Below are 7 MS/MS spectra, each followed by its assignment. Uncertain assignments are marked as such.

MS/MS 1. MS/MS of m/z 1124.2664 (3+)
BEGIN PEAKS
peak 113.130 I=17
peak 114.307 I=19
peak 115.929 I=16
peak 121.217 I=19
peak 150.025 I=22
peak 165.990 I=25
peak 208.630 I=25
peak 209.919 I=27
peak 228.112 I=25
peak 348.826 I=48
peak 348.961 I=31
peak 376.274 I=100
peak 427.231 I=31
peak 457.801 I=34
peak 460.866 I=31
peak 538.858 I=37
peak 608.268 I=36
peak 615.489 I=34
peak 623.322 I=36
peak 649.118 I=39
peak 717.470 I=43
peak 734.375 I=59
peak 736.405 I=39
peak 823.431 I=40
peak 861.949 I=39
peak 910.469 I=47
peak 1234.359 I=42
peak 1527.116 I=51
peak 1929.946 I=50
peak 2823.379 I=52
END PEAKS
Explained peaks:
376.274,y(1)
910.469,b(6)
717.470,y(4)
823.431,b(5)
736.405,b(4)
623.322,b(3)
ID: [TMT6plex]-YTELSSPFVTESQQDALLQGMVELVK[TMT6plex]
Confidence: 0.60
Measured neutral mass: 3369.777 Da

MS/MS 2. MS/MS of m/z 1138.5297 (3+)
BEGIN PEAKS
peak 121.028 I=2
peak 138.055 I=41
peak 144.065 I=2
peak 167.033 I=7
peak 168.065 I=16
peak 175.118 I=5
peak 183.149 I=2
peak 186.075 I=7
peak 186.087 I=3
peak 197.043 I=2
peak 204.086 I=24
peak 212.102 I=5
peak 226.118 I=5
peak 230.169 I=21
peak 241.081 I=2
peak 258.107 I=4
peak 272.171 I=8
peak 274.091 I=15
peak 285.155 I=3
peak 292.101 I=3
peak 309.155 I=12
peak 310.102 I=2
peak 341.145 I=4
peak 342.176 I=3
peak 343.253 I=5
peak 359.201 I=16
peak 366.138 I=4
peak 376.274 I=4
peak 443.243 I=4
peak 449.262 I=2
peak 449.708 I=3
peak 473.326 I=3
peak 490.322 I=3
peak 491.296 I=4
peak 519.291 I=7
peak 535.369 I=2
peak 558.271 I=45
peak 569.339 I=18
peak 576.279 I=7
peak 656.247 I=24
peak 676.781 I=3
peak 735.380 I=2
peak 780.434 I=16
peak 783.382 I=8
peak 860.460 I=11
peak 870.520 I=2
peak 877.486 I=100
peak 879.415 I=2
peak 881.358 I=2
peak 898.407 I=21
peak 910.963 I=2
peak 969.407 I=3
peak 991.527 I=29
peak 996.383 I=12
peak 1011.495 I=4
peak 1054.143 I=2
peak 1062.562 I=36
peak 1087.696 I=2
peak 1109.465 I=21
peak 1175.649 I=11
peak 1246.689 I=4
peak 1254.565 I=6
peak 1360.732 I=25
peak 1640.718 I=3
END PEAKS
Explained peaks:
877.486,y(8)
558.271,b(4)-H3PO4
1062.562,y(10)
991.527,y(9)
1360.732,y(13)
656.247,b(4)
1109.465,b(8)
230.169,intact tag
898.407,b(7)-H3PO4
569.339,y(5)
359.201,y(3)
780.434,y(7)
309.155,int. NPP
996.383,b(7)
860.460,y(8)-NH3
1175.649,y(11)
783.382,b(6)-H3PO4
519.291,int. PPNPL
226.118,int. PQ
212.102,int. NP
175.118,y(1)
443.243,b(3)-H3PO4
1011.495,b(8)-H3PO4
258.107,int. EQ
1246.689,y(12)
341.145,int. DPQ
342.176,y(3)-NH3
186.087,int. NA
1640.718,b(13)-H3PO4
285.155,int. VNA
881.358,b(6)
ID: [TMT6plex]-SGS[Phospho]DPQDINEQEESEVNAIANPPNPLPSR
Confidence: 0.80
Other contenders: [TMT6plex]-S[Phospho]GSDPQDINEQEESEVNAIANPPNPLPSR - 0.20
Measured neutral mass: 3412.567 Da

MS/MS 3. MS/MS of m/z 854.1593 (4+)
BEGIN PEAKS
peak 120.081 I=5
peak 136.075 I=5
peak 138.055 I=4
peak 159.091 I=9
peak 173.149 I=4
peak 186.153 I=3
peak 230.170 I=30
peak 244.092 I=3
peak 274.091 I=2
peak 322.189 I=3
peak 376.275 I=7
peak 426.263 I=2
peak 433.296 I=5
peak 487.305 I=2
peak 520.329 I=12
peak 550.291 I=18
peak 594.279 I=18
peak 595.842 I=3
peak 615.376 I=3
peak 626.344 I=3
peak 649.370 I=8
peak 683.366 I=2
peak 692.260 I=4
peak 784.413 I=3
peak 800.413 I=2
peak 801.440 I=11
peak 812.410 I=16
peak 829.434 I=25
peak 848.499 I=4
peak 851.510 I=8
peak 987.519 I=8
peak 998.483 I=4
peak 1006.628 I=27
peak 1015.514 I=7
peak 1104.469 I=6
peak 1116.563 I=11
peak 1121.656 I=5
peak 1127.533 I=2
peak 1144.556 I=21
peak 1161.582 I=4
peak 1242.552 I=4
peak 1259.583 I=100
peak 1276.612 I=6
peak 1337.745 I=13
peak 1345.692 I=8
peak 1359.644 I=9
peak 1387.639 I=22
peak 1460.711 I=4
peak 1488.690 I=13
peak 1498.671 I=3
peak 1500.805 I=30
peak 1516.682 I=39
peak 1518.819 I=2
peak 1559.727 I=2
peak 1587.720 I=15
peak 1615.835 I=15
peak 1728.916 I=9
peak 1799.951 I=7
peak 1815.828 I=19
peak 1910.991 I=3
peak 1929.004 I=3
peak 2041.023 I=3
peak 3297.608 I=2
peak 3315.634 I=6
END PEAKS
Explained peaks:
1259.583,b(9)
1516.682,b(11)
1500.805,y(9)-H3PO4
230.170,intact tag
1006.628,y(5)
829.434,b(6)
1387.639,b(10)
1144.556,b(8)
1815.828,b(14)
812.410,b(6)-NH3
1587.720,b(12)
1615.835,y(10)-H3PO4
1488.690,a(11)
1337.745,y(8)-H3PO4
520.329,y(3)
801.440,a(6)
1116.563,a(8)
1728.916,y(11)-H3PO4
1359.644,a(10)
159.091,immonium W
649.370,y(4)
987.519,a(7)
1799.951,y(12)-H3PO4
1015.514,b(7)
376.275,y(1)
1121.656,y(6)
120.081,immonium F
136.075,immonium Y
433.296,y(2)
998.483,b(7)-NH3
1242.552,b(9)-NH3
1498.671,b(11)-H2O
595.842,y(7)-H3PO4^2+
626.344,b(4)-NH3
244.092,int. DQ
1929.004,y(13)-H3PO4
322.189,b(4)^2+
1559.727,a(12)
426.263,b(2)-NH3
683.366,b(5)-NH3
1127.533,b(8)-NH3
487.305,int. K[TMT6plex]E
ID: [TMT6plex]-GRAEGEWEDQEALDYFS[Phospho]DK[TMT6plex]ESGK[TMT6plex]
Confidence: 0.99
Error: +0.4 ppm
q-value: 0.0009
Measured neutral mass: 3412.608 Da

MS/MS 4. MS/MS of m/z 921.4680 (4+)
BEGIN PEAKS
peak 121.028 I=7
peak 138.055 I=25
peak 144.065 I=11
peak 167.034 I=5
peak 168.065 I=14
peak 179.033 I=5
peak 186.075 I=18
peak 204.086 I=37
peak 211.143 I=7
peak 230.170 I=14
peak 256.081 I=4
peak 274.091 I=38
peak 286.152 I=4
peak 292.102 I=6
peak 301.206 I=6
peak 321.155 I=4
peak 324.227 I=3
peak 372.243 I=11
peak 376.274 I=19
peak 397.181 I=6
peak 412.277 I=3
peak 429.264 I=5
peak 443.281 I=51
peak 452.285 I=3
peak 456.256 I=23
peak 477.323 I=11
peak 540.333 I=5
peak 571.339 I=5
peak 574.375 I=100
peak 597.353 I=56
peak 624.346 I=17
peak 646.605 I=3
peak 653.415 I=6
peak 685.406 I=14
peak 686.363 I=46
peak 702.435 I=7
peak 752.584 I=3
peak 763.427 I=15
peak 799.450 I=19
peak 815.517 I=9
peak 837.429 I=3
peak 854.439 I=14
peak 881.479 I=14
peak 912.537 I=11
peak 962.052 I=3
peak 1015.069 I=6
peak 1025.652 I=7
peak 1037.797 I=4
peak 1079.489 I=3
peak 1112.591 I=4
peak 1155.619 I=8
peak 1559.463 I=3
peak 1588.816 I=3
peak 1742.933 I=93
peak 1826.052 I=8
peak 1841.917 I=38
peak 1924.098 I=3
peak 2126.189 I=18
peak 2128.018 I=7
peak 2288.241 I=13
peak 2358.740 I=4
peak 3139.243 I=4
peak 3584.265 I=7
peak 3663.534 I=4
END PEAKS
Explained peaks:
574.375,y(3)
597.353,y(9)-NH3^2+
686.363,b(6)
1841.917,p^2+
376.274,y(1)
799.450,b(7)
685.406,y(4)-NH3
230.170,intact tag
912.537,b(8)
477.323,y(2)
815.517,y(5)
1155.619,b(11)-H2O
1025.652,y(7)
702.435,y(4)
397.181,int. PGGGQ
571.339,b(5)
429.264,b(3)
1588.816,y(13)
324.227,int. PLL
452.285,int. QPLL
ID: [TMT6plex]-GAAAADLLSSSPESQHGGTQS[Phospho]PGGGQPLLQPTK[TMT6plex]
Confidence: 0.35
Other contenders: [TMT6plex]-GAAAADLLSSS[Phospho]PESQHGGTQSPGGGQPLLQPTK[TMT6plex] - 0.25; [TMT6plex]-GAAAADLLS[Phospho]SSPESQHGGTQSPGGGQPLLQPTK[TMT6plex] - 0.10; [TMT6plex]-GAAAADLLSS[Phospho]SPESQHGGTQSPGGGQPLLQPTK[TMT6plex] - 0.10
Measured neutral mass: 3681.843 Da

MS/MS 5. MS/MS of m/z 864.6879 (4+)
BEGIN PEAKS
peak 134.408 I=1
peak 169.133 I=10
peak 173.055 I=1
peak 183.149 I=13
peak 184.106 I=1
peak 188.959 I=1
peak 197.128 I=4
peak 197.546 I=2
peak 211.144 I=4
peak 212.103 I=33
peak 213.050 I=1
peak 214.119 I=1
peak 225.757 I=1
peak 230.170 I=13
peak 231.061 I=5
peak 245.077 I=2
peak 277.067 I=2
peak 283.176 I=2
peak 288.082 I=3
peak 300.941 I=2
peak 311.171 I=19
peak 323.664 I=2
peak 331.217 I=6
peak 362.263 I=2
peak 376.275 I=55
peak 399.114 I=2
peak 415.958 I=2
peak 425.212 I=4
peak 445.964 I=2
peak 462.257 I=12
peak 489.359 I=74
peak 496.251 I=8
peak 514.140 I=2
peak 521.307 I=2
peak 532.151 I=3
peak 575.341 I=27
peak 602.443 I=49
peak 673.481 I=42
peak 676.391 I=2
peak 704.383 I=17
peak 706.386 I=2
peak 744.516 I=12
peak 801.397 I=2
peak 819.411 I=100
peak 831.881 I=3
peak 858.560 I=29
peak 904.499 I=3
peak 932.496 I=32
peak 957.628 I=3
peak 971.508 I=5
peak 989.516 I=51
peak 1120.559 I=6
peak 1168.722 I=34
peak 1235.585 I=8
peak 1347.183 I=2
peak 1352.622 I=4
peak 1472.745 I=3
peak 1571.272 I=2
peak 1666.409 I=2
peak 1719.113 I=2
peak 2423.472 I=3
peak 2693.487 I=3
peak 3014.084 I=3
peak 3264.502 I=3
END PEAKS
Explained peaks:
819.411,b(5)
489.359,y(2)
376.275,y(1)
989.516,b(7)
602.443,y(3)
673.481,y(4)
1168.722,y(9)
212.103,int. PN
932.496,b(6)
858.560,y(6)
575.341,b(3)
311.171,int. PNV
704.383,b(4)
183.149,int. PL-CO
230.170,intact tag
462.257,b(2)
744.516,y(5)
169.133,int. PV-CO
496.251,int. PNVNA
1235.585,b(9)
331.217,b(1)
1120.559,b(8)
231.061,int. DD
971.508,b(7)-H2O
197.128,int. PV
211.144,int. PL
425.212,int. PNVN
288.082,int. GDD
904.499,a(6)
957.628,y(7)
521.307,int. PLPNV
801.397,b(5)-H2O
676.391,a(4)
245.077,int. ED
214.119,int. NV
173.055,int. GD
184.106,int. PN-CO
ID: [TMT6plex]-TMLEDLGMDDEGDDDPVPLPNVNAAILK[TMT6plex]
Confidence: 0.99
Error: -0.8 ppm
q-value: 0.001
Measured neutral mass: 3454.722 Da

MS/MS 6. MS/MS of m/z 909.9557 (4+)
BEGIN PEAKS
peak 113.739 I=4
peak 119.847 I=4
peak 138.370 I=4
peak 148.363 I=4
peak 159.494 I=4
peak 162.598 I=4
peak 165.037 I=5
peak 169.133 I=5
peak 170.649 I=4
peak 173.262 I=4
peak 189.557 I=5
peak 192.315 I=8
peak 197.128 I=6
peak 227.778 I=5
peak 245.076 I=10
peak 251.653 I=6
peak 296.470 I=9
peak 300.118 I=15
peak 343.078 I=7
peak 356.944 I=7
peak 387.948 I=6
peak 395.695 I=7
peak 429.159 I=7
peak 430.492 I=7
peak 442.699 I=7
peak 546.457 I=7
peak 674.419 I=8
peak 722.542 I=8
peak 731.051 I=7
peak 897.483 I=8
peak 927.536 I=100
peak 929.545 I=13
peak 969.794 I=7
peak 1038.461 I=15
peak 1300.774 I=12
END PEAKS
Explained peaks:
927.536,y(8)
300.118,int. PDS
1038.461,b(7)
1300.774,y(11)
429.159,int. PDSE
ID: [TMT6plex]-QM[Oxidation]STSEELDEMPVPDSESVFIIPGSVLLWR
Confidence: 0.60
Measured neutral mass: 3635.794 Da

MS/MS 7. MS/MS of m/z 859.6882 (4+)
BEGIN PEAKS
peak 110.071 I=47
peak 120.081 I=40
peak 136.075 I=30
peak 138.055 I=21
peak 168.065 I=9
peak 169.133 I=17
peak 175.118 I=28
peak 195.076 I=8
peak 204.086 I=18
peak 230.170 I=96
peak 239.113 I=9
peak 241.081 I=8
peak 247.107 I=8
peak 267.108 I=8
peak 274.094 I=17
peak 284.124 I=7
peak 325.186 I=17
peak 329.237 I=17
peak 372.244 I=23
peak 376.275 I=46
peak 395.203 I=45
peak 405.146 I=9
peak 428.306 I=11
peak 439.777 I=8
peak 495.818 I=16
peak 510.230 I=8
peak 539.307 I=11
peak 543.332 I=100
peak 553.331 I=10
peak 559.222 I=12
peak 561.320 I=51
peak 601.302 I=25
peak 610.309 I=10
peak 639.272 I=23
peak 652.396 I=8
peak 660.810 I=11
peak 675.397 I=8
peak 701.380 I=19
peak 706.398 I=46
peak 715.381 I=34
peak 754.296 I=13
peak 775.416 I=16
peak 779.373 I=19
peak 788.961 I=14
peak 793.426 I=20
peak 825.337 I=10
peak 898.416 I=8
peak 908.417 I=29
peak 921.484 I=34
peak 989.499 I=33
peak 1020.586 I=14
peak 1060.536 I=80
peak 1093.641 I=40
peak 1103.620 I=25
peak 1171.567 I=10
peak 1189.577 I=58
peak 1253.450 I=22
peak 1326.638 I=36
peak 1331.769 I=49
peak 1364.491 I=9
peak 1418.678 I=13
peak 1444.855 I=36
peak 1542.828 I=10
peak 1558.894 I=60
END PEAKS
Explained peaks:
230.170,intact tag
1060.536,y(12)
1558.894,b(10)-H3PO4
1189.577,y(13)
561.320,b(6)-H3PO4^2+
1331.769,b(8)-H3PO4
110.071,immonium H
1326.638,y(14)
1444.855,b(9)-H3PO4
715.381,b(8)^2+
989.499,y(11)
136.075,immonium Y
175.118,y(1)
601.302,b(6)-H2O^2+
372.244,b(3)-H3PO4^2+
325.186,int. LNP
1020.586,b(5)-H3PO4
1171.567,y(13)-H2O
1542.828,b(9)
610.309,b(6)^2+
ID: [TMT6plex]-SK[TMT6plex]S[Phospho]YNTPLLNPVQEHEAEGAAAGGTSIR
Confidence: 0.50
Other contenders: [TMT6plex]-S[Phospho]K[TMT6plex]SYNTPLLNPVQEHEAEGAAAGGTSIR - 0.35
Measured neutral mass: 3434.724 Da

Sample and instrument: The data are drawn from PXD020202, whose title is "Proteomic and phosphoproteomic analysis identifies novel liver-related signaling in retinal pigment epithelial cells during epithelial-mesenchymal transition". The biological source of the sample is Homo sapiens. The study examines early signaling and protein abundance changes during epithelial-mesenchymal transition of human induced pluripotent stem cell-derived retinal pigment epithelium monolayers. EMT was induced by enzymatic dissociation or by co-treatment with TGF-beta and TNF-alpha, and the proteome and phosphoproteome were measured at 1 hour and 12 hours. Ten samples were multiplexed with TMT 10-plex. Cleaved with trypsin. MS/MS acquired on Q Exactive. Fragment m/z values are singly charged equivalents where a charge could be assigned, and as recorded otherwise.